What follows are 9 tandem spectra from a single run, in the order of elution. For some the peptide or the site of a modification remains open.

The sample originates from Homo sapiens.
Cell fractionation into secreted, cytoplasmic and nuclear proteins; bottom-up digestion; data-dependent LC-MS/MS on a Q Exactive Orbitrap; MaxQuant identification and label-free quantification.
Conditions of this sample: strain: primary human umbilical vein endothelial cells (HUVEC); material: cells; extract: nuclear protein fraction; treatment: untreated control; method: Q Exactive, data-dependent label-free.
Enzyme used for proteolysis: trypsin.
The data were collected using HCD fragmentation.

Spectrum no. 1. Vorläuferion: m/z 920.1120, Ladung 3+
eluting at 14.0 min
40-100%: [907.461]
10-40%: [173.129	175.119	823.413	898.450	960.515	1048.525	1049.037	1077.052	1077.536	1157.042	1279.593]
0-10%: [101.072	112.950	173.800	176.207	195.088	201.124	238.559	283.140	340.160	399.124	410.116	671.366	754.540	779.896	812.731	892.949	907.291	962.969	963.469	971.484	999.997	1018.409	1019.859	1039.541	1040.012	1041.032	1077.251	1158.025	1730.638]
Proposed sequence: TVSGTC(cam)GPGQPASSSGGPGRPISGSVSSAR
Estimated confidence: 90%
Assigned peaks:
- 175.119: y(1)
- 960.515: y(10)
- 779.896: y(17)(2+)
- 823.413: y(18)(2+)
- 907.461: y(20)(2+)
- 971.484: y(21)(2+)
- 999.997: y(22)(2+)
- 1048.525: y(23)(2+)
- 1077.052: y(24)(2+)
- 1157.042: y(25)(2+)
- 1279.593: y(28)(2+)
- 201.124: b(2)
- 898.450: y(20)-H2O(2+)
- 962.969: y(21)-NH3(2+)
- 1039.541: y(23)-H2O(2+)
- 1040.012: y(23)-NH3(2+)
- 173.129: a(2)
- 283.140: int. PGQ
- 340.160: int. GPGQ
- 101.072: Q immonium
- 963.469: y(21)-NH3(2+)+i

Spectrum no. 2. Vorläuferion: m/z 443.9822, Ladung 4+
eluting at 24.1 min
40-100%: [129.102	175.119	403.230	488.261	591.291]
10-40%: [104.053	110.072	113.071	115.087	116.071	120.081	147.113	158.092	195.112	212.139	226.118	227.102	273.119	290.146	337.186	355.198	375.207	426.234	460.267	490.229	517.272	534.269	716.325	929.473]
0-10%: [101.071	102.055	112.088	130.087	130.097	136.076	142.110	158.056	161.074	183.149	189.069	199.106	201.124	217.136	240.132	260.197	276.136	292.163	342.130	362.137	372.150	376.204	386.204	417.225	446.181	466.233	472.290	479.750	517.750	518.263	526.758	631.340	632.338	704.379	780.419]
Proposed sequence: KM(ox)VDPEKPQLGMIDR
Estimated confidence: 99%
Assigned peaks:
- 175.119: y(1)
- 290.146: y(2)
- 403.230: y(3)
- 534.269: y(4)
- 591.291: y(5)
- 704.379: y(6)
- 929.473: y(8)
- 276.136: b(2)
- 375.207: b(3)
- 490.229: b(4)
- 716.325: b(6)
- 158.092: y(1)-NH3
- 273.119: y(2)-NH3
- 386.204: y(3)-NH3
- 212.139: b(2)-CH4SO
- 426.234: b(4)-CH4SO
- 780.419: b(7)-CH4SO
- 526.758: b(9)-NH3(2+)
- 161.074: int. GM-CO
- 189.069: int. GM
- 199.106: int. PE-CO
- 226.118: int. PQ
- 227.102: int. PE
- 337.186: int. PEK-H2O
- 342.130: int. DPE
- 355.198: int. PEK
- 362.137: int. M(ox)VD
- 101.071: Q immonium
- 102.055: E immonium
- 104.053: M immonium
- 112.088: R-NH3 immonium

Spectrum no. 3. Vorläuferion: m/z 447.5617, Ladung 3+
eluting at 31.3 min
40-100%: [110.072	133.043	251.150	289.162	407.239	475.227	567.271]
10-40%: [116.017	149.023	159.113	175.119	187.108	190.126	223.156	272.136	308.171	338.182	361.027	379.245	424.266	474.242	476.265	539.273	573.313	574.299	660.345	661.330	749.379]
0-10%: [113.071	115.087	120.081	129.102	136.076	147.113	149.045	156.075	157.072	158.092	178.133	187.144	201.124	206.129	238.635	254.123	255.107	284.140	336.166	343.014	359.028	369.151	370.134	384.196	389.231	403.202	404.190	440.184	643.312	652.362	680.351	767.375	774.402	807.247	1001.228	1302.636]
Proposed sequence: HIGVC(cam)ISVAN(deam)NR
Estimated confidence: 50%
Other possibilities: HLGVC(cam)ISVAN(deam)NR - 50%
Assigned peaks under the best match:
- 175.119: y(1)
- 289.162: y(2)
- 404.190: y(3)
- 475.227: y(4)
- 574.299: y(5)
- 661.330: y(6)
- 774.402: y(7)
- 251.150: b(2)
- 308.171: b(3)
- 407.239: b(4)
- 567.271: b(5)
- 284.140: b(5)(2+)
- 680.351: b(6)
- 767.375: b(7)
- 384.196: b(7)(2+)
- 158.092: y(1)-NH3
- 272.136: y(2)-NH3
- 643.312: y(6)-H2O
- 389.231: b(4)-H2O
- 749.379: b(7)-H2O
- 223.156: a(2)
- 379.245: a(4)
- 539.273: a(5)
- 652.362: a(6)
- 159.113: int. SV-CO
- 187.108: int. SV
- 201.124: int. IS
- 110.072: H immonium
- 133.043: C(cam) immonium

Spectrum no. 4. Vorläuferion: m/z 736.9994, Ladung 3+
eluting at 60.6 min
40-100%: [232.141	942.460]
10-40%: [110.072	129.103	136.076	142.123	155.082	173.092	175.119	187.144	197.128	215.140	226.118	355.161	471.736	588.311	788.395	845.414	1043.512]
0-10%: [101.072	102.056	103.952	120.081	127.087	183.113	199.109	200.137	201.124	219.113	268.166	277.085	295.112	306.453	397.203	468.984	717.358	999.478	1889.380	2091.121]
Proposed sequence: ITAEDC(cam)TM(ox)EVTPGAEIQDGR
Estimated confidence: 90%
Assigned peaks:
- 175.119: y(1)
- 232.141: y(2)
- 588.311: y(5)
- 717.358: y(6)
- 788.395: y(7)
- 845.414: y(8)
- 942.460: y(9)
- 471.736: y(9)(2+)
- 1043.512: y(10)
- 215.140: b(2)
- 197.128: b(2)-H2O
- 268.166: b(3)-H2O
- 187.144: a(2)
- 127.087: int. PG-CO
- 155.082: int. PG
- 173.092: int. TA
- 183.113: int. VT-H2O
- 199.109: int. TP
- 201.124: int. VT
- 226.118: int. PGA
- 277.085: int. M(ox)E
- 355.161: int. PGAE
- 101.072: Q immonium
- 102.056: E immonium

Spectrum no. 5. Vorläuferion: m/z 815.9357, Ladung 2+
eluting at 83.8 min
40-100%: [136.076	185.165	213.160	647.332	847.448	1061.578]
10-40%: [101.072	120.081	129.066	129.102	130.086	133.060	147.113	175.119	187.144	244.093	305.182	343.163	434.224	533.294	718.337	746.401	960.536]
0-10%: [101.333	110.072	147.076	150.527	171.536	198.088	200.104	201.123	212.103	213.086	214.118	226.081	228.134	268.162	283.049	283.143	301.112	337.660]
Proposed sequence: VLGGN(deam)QTLTVNVEGTK
Estimated confidence: 75%
Other possibilities: VLGGNQ(deam)TLTVNVEGTK - 25%
Assigned peaks under the best match:
- 147.113: y(1)
- 305.182: y(3)
- 434.224: y(4)
- 533.294: y(5)
- 647.332: y(6)
- 746.401: y(7)
- 847.448: y(8)
- 960.536: y(9)
- 1061.578: y(10)
- 213.160: b(2)
- 129.102: y(1)-H2O
- 130.086: y(1)-NH3
- 185.165: a(2)
- 201.123: int. TV
- 214.118: int. VN
- 228.134: int. LGG
- 244.093: int. N(deam)Q
- 301.112: int. GN(deam)Q
- 343.163: int. NVE
- 101.072: Q immonium

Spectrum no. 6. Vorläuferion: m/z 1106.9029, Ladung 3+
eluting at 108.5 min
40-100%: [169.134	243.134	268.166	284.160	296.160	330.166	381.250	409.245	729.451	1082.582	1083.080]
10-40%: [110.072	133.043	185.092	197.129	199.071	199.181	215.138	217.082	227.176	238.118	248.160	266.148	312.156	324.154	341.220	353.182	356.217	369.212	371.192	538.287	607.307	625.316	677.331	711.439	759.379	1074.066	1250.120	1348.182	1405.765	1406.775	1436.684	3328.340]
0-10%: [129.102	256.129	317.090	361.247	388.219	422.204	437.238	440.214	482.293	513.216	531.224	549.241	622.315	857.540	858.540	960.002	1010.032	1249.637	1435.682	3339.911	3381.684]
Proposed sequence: (pyro)-QAILESPVSSC(cam)PPELANHPDAQHKPGTILTK
Estimated confidence: 90%
Assigned peaks:
- 248.160: y(2)
- 361.247: y(3)
- 729.451: y(7)
- 857.540: y(8)
- 1405.765: y(13)
- 1082.582: y(20)(2+)
- 1249.637: y(23)(2+)
- 296.160: b(3)
- 409.245: b(4)
- 538.287: b(5)
- 625.316: b(6)
- 129.102: y(1)-H2O
- 711.439: y(7)-H2O
- 356.217: y(7)-H2O(2+)
- 1074.066: y(20)-NH3(2+)
- 607.307: b(6)-H2O
- 268.166: a(3)
- 381.250: a(4)
- 238.118: int. PGT-H2O
- 256.129: int. PGT
- 266.148: int. SPV-H2O
- 284.160: int. SPV
- 312.156: int. LES-H2O
- 324.154: int. PPE
- 330.166: int. LES
- 369.212: int. PGTI
- 371.192: int. SPVS
- 437.238: int. PPEL
- 531.224: int. PVSSC(cam)
- 549.241: int. PDAQH
- 622.315: int. PPELAN
- 110.072: H immonium
- 133.043: C(cam) immonium
- 858.540: y(8)+i
- 1083.080: y(20)(2+)+i
- 1406.775: y(13)+i

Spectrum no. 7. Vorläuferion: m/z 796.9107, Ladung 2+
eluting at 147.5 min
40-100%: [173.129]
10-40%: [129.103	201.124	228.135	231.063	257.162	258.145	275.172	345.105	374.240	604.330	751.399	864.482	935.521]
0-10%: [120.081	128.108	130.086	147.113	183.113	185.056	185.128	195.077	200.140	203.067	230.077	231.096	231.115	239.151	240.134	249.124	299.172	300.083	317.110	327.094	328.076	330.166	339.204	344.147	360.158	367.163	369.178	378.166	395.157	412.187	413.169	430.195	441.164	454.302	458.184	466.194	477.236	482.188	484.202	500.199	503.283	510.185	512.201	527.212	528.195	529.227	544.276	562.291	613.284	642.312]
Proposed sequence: SINDN(deam)IAIFTEVQK
Estimated confidence: 95%
Assigned peaks:
- 147.113: y(1)
- 275.172: y(2)
- 374.240: y(3)
- 503.283: y(4)
- 604.330: y(5)
- 751.399: y(6)
- 864.482: y(7)
- 935.521: y(8)
- 201.124: b(2)
- 430.195: b(4)
- 129.103: y(1)-H2O
- 130.086: y(1)-NH3
- 257.162: y(2)-H2O
- 258.145: y(2)-NH3
- 183.113: b(2)-H2O
- 412.187: b(4)-H2O
- 413.169: b(4)-NH3
- 527.212: b(5)-H2O
- 528.195: b(5)-NH3
- 173.129: a(2)
- 185.128: int. IA
- 200.140: int. IN-CO
- 203.067: int. DN(deam)-CO
- 228.135: int. IN
- 230.077: int. ND
- 231.063: int. DN(deam)
- 231.096: int. TE
- 231.115: int. FT-H2O
- 249.124: int. FT
- 330.166: int. TEV
- 344.147: int. DN(deam)I
- 345.105: int. NDN(deam)
- 360.158: int. FTE-H2O
- 378.166: int. FTE
- 477.236: int. FTEV
- 120.081: F immonium

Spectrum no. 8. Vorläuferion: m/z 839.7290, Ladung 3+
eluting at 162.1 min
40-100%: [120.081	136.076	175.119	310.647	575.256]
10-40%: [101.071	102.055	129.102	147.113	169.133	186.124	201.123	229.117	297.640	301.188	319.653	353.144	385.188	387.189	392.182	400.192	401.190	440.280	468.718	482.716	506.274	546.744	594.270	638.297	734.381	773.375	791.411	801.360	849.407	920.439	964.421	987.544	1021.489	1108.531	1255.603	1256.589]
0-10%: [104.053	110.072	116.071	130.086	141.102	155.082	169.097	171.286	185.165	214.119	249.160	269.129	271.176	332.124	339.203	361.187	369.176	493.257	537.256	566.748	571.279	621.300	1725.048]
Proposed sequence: RQDHTYYQGLFSTADLDSMLR
Estimated confidence: 99%
Assigned peaks:
- 175.119: y(1)
- 506.274: y(4)
- 621.300: y(5)
- 734.381: y(6)
- 849.407: y(7)
- 920.439: y(8)
- 1021.489: y(9)
- 1108.531: y(10)
- 1255.603: y(11)
- 400.192: b(3)
- 537.256: b(4)
- 269.129: b(4)(2+)
- 638.297: b(5)
- 319.653: b(5)(2+)
- 801.360: b(6)
- 401.190: b(6)(2+)
- 964.421: b(7)
- 482.716: b(7)(2+)
- 546.744: b(8)(2+)
- 575.256: b(9)(2+)
- 271.176: y(2)-NH3
- 310.647: b(5)-H2O(2+)
- 392.182: b(6)-H2O(2+)
- 566.748: b(9)-NH3(2+)
- 201.123: int. DL-CO
- 229.117: int. DL
- 101.071: Q immonium
- 104.053: M immonium
- 110.072: H immonium
- 120.081: F immonium
- 136.076: Y immonium

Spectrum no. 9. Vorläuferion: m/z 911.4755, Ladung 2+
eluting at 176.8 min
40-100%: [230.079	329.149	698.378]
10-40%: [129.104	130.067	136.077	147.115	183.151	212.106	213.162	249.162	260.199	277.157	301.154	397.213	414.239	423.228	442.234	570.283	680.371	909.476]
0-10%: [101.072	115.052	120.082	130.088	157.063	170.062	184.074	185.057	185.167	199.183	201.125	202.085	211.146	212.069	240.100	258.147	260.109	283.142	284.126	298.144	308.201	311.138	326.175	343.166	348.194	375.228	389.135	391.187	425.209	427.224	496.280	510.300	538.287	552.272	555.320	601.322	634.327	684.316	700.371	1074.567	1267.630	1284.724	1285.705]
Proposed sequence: NN(deam)VLIVC(cam)VPNPPIDEK
Estimated confidence: 85%
Other possibilities: N(deam)NVLIVC(cam)VPNPPIDEK - 15%
Assigned peaks under the best match:
- 147.115: y(1)
- 391.187: y(3)
- 601.322: y(5)
- 698.378: y(6)
- 909.476: y(8)
- 634.327: y(11)(2+)
- 230.079: b(2)
- 329.149: b(3)
- 442.234: b(4)
- 555.320: b(5)
- 129.104: y(1)-H2O
- 130.088: y(1)-NH3
- 258.147: y(2)-H2O
- 680.371: y(6)-H2O
- 212.069: b(2)-H2O
- 311.138: b(3)-H2O
- 425.209: b(4)-NH3
- 538.287: b(5)-NH3
- 202.085: a(2)
- 301.154: a(3)
- 414.239: a(4)
- 183.151: int. PI-CO
- 185.167: int. VL-CO
- 211.146: int. PI
- 212.106: int. PN
- 213.162: int. VL
- 260.109: int. VC(cam)
- 308.201: int. PPI
- 326.175: int. PID
- 423.228: int. PPID
- 552.272: int. PPIDE